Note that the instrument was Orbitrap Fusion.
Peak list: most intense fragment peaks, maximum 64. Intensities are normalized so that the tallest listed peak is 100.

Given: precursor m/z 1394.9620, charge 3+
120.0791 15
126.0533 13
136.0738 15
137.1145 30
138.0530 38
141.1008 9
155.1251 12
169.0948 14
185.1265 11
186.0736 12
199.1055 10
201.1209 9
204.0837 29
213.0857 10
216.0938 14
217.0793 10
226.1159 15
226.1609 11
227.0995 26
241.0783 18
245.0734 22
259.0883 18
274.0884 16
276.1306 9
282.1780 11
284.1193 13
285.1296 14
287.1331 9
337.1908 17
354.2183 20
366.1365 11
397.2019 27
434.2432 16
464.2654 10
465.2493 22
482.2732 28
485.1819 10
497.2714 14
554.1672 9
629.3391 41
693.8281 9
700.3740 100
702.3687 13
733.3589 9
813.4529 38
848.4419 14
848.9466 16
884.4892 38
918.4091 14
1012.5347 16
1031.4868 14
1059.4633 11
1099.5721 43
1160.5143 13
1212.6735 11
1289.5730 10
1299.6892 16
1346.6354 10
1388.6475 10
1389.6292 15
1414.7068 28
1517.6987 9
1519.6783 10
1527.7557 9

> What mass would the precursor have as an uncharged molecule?
A neutral mass of 4181.864 Da follows from (m/z − 1.00728) × 3.

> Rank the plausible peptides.
K[Label:13C(6)15N(2)]APEPEEEIEEVEES[Phospho]EDEGEDPALDSLSQAIAFQQAK[Label:13C(6)15N(2)] (99%)

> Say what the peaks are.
{"y1": 155.1251, "y2": 226.1609, "y3": 354.2183, "y4": 482.2732, "y5": 629.3391, "y6": 700.3740, "y7": 813.4529, "y8": 884.4892, "y9": 1012.5347, "y10": 1099.5721, "y11": 1212.6735, "y12": 1299.6892, "y13": 1414.7068, "y14": 1527.7557, "y16++": 848.4419, "b4": 434.2432, "b8": 918.4091, "b9": 1031.4868, "b10": 1160.5143, "b11": 1289.5730, "b12": 1388.6475, "b13": 1517.6987, "y1-H2O": 137.1145, "y3-NH3": 337.1908, "y3-NH3++": 169.0948, "y4-H2O": 464.2654, "y4-NH3": 465.2493, "int AL": 185.1265, "int PE-CO": 199.1055, "int SL": 201.1209, "int DP": 213.0857, "int SQ": 216.0938, "int ED-CO": 217.0793, "int PE": 227.0995, "int EE-H2O": 241.0783, "int ED": 245.0734, "int EE": 259.0883, "int FQ": 276.1306, "int PAL": 282.1780, "int DPA": 284.1193, "int SQA": 287.1331, "int DPAL": 397.2019, "int EPEE": 485.1819, "F immonium": 120.0791, "y16++ M+1": 848.9466, "b12 M+1": 1389.6292}